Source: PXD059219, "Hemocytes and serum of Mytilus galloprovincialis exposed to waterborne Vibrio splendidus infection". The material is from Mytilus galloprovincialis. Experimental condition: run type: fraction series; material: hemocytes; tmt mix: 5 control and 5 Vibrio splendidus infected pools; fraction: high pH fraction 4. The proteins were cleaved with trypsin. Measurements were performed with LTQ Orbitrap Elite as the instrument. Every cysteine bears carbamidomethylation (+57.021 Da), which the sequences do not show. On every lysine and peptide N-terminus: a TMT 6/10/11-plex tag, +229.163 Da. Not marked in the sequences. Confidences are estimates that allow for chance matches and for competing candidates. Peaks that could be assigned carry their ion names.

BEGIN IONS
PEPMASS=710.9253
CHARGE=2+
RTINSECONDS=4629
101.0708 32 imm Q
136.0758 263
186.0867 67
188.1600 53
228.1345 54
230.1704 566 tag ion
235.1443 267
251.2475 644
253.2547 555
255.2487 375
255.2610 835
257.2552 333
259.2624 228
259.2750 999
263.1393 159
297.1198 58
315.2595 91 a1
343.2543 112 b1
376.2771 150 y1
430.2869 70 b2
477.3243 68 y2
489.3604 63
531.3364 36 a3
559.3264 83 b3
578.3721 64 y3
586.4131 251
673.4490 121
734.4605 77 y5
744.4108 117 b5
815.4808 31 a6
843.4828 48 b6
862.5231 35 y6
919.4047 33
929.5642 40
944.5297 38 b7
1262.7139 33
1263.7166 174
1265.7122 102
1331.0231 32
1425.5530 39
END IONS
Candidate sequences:
  LSEQGVTTK | 90%
Molecular formula: C56[13C]8H111N13[15N]2O20; Theoretical neutral mass: 1419.8339 Da; Mass error: +1.5 ppm; Intensity explained: 22%; Backbone bonds with an ion: 8 of 8; Species: Mytilus galloprovincialis; Precursor neutral mass: 1419.836 Da; Order not shown by the fragments: none